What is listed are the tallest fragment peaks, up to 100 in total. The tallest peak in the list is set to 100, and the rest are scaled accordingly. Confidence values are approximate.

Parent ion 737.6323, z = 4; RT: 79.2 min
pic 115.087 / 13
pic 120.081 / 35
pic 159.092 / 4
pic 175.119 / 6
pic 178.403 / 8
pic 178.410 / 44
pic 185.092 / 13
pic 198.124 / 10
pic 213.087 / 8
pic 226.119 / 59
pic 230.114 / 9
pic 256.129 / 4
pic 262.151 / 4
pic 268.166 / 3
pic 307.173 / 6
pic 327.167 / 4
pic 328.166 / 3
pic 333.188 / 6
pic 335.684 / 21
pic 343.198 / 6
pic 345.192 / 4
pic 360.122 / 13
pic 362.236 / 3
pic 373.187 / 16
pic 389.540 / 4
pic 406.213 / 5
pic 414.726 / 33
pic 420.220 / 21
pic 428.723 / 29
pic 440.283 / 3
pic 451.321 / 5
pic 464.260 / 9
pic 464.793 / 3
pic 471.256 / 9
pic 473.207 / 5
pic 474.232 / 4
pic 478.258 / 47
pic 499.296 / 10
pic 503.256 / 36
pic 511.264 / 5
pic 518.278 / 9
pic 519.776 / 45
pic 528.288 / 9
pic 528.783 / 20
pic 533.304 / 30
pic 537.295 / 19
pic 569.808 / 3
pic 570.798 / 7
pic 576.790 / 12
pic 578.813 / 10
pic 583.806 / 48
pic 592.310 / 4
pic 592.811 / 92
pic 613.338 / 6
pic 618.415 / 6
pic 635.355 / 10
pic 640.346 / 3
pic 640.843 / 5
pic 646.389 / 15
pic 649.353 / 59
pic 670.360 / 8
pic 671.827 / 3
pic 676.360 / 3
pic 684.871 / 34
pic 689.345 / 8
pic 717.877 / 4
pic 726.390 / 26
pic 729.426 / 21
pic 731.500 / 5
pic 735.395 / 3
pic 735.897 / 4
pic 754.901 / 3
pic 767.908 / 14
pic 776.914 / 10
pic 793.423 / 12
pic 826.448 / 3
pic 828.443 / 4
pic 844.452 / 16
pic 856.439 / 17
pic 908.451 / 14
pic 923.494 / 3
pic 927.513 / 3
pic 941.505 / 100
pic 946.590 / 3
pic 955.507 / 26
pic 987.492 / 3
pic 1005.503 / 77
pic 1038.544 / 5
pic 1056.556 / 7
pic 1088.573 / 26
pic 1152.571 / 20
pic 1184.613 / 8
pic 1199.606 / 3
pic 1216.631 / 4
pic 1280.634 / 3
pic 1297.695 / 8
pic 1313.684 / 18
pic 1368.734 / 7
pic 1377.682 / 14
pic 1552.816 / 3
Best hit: [+304.2071]-GHNGWVTQIATTPQFPDM[+15.9949]ILSASR (0.99)
Theoretical neutral mass: 2946.4983 Da | Precursor error: +0.6 ppm | Protein's organism: Homo sapiens | Residues whose order the peaks leave open: none
What each peak is: Imm-F at 120.08, Imm-W at 159.09, y1 at 175.12, internal PD-CO at 185.09, internal PQ-CO at 198.12, internal PD at 213.09, internal PQ at 226.12, internal TQ at 230.11, y2 at 262.15, b3²⁺ at 307.17, b4-NH3²⁺ at 327.17, y3 at 333.19, b4²⁺ at 335.68, internal TQI at 343.20, internal PDM[+15.9949] at 360.12, b1 at 362.24, internal PQF at 373.19, y4 at 420.22, b5²⁺ at 428.72, y9-CH4SO²⁺ at 471.26, internal PDM[+15.9949]I at 473.21, internal TPQF at 474.23, b6²⁺ at 478.26, b2 at 499.30, y9²⁺ at 503.26, b7-H2O²⁺ at 519.78, b7²⁺ at 528.78, y5 at 533.30, y10²⁺ at 576.79, b8-H2O²⁺ at 583.81, b8²⁺ at 592.81, b3 at 613.34, b9-H2O²⁺ at 640.35, b9-NH3²⁺ at 640.84, y6 at 646.39, b9²⁺ at 649.35, b4 at 670.36, b10-NH3²⁺ at 676.36, b10²⁺ at 684.87, y12²⁺ at 689.35, b11-H2O²⁺ at 726.39, y7-CH4SO at 729.43, b11²⁺ at 735.40, b11²⁺ 13C at 735.90, b12-H2O²⁺ at 776.91, y7 at 793.42, a5 at 828.44, y8-CH4SO at 844.45, b5 at 856.44, y8 at 908.45, a6 at 927.51, y9-CH4SO at 941.51, b6 at 955.51, y9-H2O at 987.49, y9 at 1005.50, b7-H2O at 1038.54, b7 at 1056.56, y10-CH4SO at 1088.57, y10 at 1152.57, b8 at 1184.61, b19-NH3²⁺ at 1199.61, y11-CH4SO at 1216.63, y11 at 1280.63, b9 at 1297.70, y12-CH4SO at 1313.68, b10 at 1368.73, y12 at 1377.68, b12-H2O at 1552.82

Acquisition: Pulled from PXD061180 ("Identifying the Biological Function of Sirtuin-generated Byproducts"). organism=Homo sapiens. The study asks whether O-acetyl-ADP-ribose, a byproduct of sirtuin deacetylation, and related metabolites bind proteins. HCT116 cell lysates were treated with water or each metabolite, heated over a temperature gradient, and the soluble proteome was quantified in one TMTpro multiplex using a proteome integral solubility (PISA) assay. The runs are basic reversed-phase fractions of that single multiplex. Digestion of the proteins employed trypsin. Spectra were recorded on Orbitrap Fusion Lumos using HCD fragmentation.